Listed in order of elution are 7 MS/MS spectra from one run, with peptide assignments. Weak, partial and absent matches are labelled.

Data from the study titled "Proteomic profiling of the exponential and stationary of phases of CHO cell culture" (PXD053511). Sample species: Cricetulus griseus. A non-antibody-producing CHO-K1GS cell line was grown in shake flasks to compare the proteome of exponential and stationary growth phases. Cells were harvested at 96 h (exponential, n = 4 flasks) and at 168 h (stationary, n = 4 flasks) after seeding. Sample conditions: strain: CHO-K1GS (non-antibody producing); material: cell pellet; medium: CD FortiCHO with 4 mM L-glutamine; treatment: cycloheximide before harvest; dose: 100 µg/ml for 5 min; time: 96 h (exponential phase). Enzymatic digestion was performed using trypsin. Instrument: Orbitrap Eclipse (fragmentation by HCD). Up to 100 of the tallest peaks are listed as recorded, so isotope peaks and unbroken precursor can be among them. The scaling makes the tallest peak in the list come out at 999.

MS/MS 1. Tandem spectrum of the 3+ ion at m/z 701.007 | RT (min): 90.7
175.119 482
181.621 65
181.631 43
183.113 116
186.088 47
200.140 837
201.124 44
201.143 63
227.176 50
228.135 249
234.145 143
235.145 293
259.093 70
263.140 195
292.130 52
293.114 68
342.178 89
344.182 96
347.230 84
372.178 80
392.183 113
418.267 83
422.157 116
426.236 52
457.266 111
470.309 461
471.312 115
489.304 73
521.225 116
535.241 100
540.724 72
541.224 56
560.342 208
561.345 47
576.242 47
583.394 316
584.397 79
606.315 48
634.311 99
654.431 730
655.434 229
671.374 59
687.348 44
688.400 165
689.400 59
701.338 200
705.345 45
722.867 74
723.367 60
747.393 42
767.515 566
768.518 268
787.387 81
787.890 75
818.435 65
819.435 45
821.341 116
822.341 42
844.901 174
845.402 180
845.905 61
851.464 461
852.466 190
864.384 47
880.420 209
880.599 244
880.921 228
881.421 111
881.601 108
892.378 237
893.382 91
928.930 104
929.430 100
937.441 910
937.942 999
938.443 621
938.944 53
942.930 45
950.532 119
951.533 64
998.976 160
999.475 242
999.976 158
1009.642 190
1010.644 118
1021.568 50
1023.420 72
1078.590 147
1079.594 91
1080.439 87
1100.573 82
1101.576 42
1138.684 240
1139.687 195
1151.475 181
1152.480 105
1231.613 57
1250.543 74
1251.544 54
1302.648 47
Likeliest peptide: no confident match
Measured neutral mass: 2099.999 Da

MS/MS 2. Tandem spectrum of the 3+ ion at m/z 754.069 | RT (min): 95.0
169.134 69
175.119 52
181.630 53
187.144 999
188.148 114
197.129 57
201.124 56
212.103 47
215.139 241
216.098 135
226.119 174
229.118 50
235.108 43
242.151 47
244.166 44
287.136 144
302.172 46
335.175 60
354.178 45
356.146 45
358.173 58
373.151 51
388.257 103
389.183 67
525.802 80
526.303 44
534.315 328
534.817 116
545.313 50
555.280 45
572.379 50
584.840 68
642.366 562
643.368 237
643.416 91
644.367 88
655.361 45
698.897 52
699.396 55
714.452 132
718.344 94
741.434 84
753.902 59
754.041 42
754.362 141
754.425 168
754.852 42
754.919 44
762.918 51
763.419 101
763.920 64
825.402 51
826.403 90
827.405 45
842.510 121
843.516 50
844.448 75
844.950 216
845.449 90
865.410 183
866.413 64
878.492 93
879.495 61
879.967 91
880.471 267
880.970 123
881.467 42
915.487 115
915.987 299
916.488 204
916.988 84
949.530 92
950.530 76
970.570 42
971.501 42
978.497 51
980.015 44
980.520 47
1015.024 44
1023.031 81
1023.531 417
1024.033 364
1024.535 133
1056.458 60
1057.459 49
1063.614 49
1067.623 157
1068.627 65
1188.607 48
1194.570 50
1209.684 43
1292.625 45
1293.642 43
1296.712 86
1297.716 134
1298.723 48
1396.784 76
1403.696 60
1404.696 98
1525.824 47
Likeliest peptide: TISQAAYEVSFLAHVPPLGMK via the M+1 peak - very likely, 90%; alternatively TISQ(deam)AAYEVSFLAHVPPLGMK - long shot, 10%
Either deamidation, or the instrument picked a heavier isotope.
Chemical formula: C104H163N25O29S
Measured neutral mass: 2259.185 Da (M+1 peak)
Assigned peaks, taking the likeliest candidate: a2 = 187.144, a2 iso1 = 188.148, b2-18 = 197.129, b2 = 215.139, internal SQA = 287.136, b3 = 302.172, y3 = 335.175, internal SQAA = 358.173, y5 = 545.313, b6-17 = 555.280, y6 = 642.366, y6 iso1 = 643.368, y6 iso2 = 644.367, b7-17 = 718.344, y7 = 741.434, y14^2 = 762.918, y14^2 iso1 = 763.419, y14^2 iso2 = 763.920, y15^2 = 844.448, y15^2 iso1 = 844.950, y15^2 iso2 = 845.449, y8 = 878.492, y8 iso1 = 879.495, y16^2 = 879.967, y16^2 iso1 = 880.471, y16^2 iso2 = 880.970, y16^2 iso3 = 881.467, y17^2 = 915.487, y17^2 iso1 = 915.987, y17^2 iso2 = 916.488, y17^2 iso3 = 916.988, y9 = 949.530, y9 iso1 = 950.530, y19^2 = 1023.031, y19^2 iso1 = 1023.531, y19^2 iso2 = 1024.033, y19^2 iso3 = 1024.535, y11 = 1209.684, y12 = 1296.712, y12 iso1 = 1297.716, y12 iso2 = 1298.723

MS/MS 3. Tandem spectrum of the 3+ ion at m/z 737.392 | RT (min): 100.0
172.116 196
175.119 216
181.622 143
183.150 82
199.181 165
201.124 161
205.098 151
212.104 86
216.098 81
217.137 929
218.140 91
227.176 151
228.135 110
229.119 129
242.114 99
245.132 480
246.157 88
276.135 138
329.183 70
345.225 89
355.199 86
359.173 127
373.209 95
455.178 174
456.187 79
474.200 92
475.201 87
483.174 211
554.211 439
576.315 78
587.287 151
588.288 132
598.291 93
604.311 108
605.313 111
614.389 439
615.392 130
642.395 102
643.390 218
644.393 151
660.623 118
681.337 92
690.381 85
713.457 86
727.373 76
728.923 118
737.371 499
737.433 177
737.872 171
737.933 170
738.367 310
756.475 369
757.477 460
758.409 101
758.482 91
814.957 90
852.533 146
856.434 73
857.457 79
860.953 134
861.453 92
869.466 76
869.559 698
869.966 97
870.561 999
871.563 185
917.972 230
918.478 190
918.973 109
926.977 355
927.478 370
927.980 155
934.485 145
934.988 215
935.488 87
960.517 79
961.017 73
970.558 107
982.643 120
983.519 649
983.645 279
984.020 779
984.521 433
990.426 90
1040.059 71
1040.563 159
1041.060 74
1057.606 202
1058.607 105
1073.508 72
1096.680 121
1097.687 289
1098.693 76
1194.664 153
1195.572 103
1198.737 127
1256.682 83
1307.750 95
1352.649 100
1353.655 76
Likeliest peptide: MLIS(fo)SEDVLHSWAVPSLGLK - likely, 80%; alternatively MLISS(fo)EDVLHSWAVPSLGLK - long shot, 10%
The site of the modification is ambiguous.
Protein match: Cytochrome c oxidase subunit 2 (COX2, Q8WBA9)
Location: 152-171
Measured neutral mass: 2209.154 Da
Assigned peaks, taking the likeliest candidate: a2 = 217.137, a2 iso1 = 218.140, b2 = 245.132, internal AVPS = 355.199, y6 = 614.389, y6 iso1 = 615.392, y7 = 713.457, y16-17^2 = 860.953, y16-17^2 iso1 = 861.453, y16^2 = 869.466, y16^2 iso1 = 869.966, y17-18^2 = 917.972, y17-18^2 iso1 = 918.478, y17-18^2 iso2 = 918.973, y17^2 = 926.977, y17^2 iso1 = 927.478, y17^2 iso2 = 927.980, y18^2 = 983.519, y18^2 iso1 = 984.020, y18^2 iso2 = 984.521, y19^2 = 1040.059, y19^2 iso1 = 1040.563, y19^2 iso2 = 1041.060, y10 = 1057.606, y10 iso1 = 1058.607, y11 = 1194.664, y12 = 1307.750

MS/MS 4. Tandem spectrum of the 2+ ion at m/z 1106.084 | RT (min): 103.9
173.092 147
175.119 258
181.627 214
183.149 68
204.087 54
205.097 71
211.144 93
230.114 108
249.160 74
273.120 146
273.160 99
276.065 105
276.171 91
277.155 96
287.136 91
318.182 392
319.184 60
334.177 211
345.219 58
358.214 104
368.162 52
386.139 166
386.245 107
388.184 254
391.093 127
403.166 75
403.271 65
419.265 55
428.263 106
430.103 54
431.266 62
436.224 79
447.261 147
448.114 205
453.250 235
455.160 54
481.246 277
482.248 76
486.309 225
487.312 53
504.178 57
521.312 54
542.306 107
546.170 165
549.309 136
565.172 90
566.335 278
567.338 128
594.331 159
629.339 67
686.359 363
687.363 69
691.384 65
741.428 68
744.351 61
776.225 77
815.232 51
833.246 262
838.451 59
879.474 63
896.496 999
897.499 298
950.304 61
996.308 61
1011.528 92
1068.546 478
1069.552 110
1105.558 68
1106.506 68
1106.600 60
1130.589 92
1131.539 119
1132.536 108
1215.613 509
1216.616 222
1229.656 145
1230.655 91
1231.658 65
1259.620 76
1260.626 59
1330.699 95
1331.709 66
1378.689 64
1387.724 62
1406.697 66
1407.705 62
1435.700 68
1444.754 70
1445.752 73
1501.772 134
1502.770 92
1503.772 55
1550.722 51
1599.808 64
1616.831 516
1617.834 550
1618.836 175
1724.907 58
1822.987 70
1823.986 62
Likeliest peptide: FGLYLPLFKPSASTSNVTGGGP via the M+1 peak - near certain, 99%
Chemical formula: C103H156N24O30
Measured neutral mass: 2210.153 Da (M+1 peak)
Assigned peaks: y2 = 173.092, b2 = 205.097, y3 = 230.114, internal TGGG = 273.120, y4 = 287.136, b3 = 318.182, b3 iso1 = 319.184, internal GLY = 334.177, internal PLF = 358.214, y5 = 388.184, internal GLYL = 447.261, a4 = 453.250, b4 = 481.246, b4 iso1 = 482.248, internal PLFK = 486.309, internal PLFK iso1 = 487.312, a5 = 566.335, a5 iso1 = 567.338, b5 = 594.331, b6 = 691.384, y13 = 1131.539, y13 iso1 = 1132.536, y14 = 1259.620, y14 iso1 = 1260.626, y15 = 1406.697, y15 iso1 = 1407.705, y16-18 = 1501.772, y16-18 iso1 = 1502.770, y16-18 iso2 = 1503.772, y17-17 = 1599.808, y17 = 1616.831, y17 iso1 = 1617.834, y17 iso2 = 1618.836, b17 = 1822.987, b17 iso1 = 1823.986

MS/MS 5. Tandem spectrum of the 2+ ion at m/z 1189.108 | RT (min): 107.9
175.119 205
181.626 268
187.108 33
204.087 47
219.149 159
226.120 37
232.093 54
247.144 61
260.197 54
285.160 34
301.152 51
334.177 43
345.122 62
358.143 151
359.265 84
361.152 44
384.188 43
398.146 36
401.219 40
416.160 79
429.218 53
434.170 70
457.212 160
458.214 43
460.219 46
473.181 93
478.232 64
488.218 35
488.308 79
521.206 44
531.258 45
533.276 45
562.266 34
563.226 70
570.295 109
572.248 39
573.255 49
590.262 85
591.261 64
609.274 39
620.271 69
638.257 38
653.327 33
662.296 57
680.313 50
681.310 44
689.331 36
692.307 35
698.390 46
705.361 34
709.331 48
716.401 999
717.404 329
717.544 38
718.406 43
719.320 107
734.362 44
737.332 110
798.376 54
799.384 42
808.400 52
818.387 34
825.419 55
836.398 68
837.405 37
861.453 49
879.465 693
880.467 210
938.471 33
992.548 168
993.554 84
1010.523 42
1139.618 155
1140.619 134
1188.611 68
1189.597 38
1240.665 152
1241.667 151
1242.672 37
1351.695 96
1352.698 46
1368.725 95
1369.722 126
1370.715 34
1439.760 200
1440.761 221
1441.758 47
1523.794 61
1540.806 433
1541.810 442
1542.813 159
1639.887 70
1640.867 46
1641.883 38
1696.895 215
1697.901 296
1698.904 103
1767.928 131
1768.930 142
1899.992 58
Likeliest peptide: FVSGSMAGVTAQTFIYPMEVLK via the M+1 peak - near certain, 99%
Chemical formula: C109H170N24O31S2
Measured neutral mass: 2376.201 Da (M+1 peak)
Assigned peaks: internal VS = 187.108, a2 = 219.149, internal SGS = 232.093, b2 = 247.144, y2 = 260.197, internal TAQ = 301.152, b3 = 334.177, internal PME = 358.143, y3 = 359.265, internal PMEV = 457.212, internal PMEV iso1 = 458.214, b5-18 = 460.219, b5 = 478.232, y4 = 488.308, internal YPME = 521.206, internal PMEVL = 570.295, b6 = 609.274, b7-18 = 662.296, b7 = 680.313, y6-18 = 698.390, a8 = 709.331, y6 = 716.401, y6 iso1 = 717.404, y6 iso2 = 718.406, b8-18 = 719.320, b8 = 737.332, a9 = 808.400, b9-18 = 818.387, b9 = 836.398, b9 iso1 = 837.405, y7-18 = 861.453, y7 = 879.465, y7 iso1 = 880.467, y8 = 992.548, y8 iso1 = 993.554, y9 = 1139.618, y9 iso1 = 1140.619, precursor^2 = 1188.611, y10 = 1240.665, y10 iso1 = 1241.667, y10 iso2 = 1242.672, y11-17 = 1351.695, y11-17 iso1 = 1352.698, y11 = 1368.725, y11 iso1 = 1369.722, y11 iso2 = 1370.715, y12 = 1439.760, y12 iso1 = 1440.761, y12 iso2 = 1441.758, y13-17 = 1523.794, y13 = 1540.806, y13 iso1 = 1541.810, y13 iso2 = 1542.813, y14 = 1639.887, y15 = 1696.895, y15 iso1 = 1697.901, y15 iso2 = 1698.904, y16 = 1767.928, y16 iso1 = 1768.930

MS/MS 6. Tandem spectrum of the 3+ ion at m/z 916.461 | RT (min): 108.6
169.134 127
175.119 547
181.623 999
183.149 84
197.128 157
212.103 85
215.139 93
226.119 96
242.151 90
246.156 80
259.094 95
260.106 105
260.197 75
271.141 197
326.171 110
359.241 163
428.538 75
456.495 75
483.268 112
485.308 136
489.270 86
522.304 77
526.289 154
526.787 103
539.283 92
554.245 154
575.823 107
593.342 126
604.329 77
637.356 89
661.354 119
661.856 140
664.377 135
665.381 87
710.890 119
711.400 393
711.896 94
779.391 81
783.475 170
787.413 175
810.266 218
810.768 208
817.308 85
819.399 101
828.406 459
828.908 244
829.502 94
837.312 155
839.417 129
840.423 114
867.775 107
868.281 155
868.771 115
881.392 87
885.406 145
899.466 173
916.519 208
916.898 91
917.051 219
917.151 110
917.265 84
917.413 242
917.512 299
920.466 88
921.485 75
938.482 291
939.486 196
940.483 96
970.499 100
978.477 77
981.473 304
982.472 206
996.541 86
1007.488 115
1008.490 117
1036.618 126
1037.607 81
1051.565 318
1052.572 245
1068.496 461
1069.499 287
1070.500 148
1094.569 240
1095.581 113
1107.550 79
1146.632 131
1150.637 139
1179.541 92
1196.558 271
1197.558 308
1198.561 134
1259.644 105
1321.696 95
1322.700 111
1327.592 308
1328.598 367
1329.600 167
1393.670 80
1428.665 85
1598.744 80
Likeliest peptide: VPPETIDSVIVGNVMQSS(fo)SDAAYLAR - toss-up, 45%; alternatively VPPETIDSVIVGNVMQSSS(fo)DAAYLAR - toss-up, 45%; alternatively another sequence or form - long shot, 10%
The site of the modification is ambiguous.
Measured neutral mass: 2746.361 Da
Assigned peaks, taking the likeliest candidate: a2 = 169.134, y1 = 175.119, b2 = 197.128, y2 = 246.156, internal VGN = 271.141, y3 = 359.241, y4 = 522.304, y5 = 593.342, b6 = 637.356, y6 = 664.377, y6 iso1 = 665.381, b8 = 839.417, b8 iso1 = 840.423, b9-18 = 920.466, b9 = 938.482, b9 iso1 = 939.486, b9 iso2 = 940.483, y9 = 981.473, y9 iso1 = 982.472, b10 = 1051.565, b10 iso1 = 1052.572, y10 = 1068.496, y10 iso1 = 1069.499, y10 iso2 = 1070.500, b11 = 1150.637, y11 = 1196.558, y11 iso1 = 1197.558, y11 iso2 = 1198.561, b13 = 1321.696, b13 iso1 = 1322.700, y12 = 1327.592, y12 iso1 = 1328.598, y12 iso2 = 1329.600

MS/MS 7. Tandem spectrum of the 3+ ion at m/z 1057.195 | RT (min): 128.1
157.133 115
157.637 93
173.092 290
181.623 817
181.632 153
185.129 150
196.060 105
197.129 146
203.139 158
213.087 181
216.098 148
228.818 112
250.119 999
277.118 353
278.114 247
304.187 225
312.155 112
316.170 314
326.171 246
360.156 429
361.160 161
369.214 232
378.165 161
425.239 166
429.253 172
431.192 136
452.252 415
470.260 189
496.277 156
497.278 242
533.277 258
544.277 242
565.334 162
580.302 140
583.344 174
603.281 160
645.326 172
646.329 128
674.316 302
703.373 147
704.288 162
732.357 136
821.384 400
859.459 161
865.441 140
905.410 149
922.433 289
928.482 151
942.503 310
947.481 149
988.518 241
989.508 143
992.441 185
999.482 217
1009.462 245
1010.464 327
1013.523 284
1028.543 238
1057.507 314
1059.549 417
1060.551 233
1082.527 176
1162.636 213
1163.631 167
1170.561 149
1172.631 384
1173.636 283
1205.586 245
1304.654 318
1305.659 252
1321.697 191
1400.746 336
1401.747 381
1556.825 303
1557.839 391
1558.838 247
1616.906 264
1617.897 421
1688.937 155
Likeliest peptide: NYPDIAFTSPVVTNTSN(deam)GQPSALTIFETAL - likely, 70%; alternatively NYPDIAFTSPVVTN(deam)TSNGQPSALTIFETAL - long shot, 15%; alternatively another sequence or form - long shot, 15%
Measured neutral mass: 3168.563 Da
Assigned peaks, taking the likeliest candidate: y2-18 = 185.129, y2 = 203.139, a2 = 250.119, b2 = 278.114, y3 = 304.187, internal PDI = 326.171, internal FET-18 = 360.156, internal FET-18 iso1 = 361.160, internal PSAL = 369.214, internal FET = 378.165, internal PSALT = 470.260, internal PDIAF = 544.277, y5 = 580.302, internal PSALTI = 583.344, b5 = 603.281, internal PDIAFT = 645.326, internal PDIAFT iso1 = 646.329, b6 = 674.316, b7 = 821.384, b8-17 = 905.410, b8 = 922.433, b9-17 = 992.441, b9 = 1009.462, y11 = 1162.636, y11 iso1 = 1163.631, b11 = 1205.586, b12 = 1304.654, b12 iso1 = 1305.659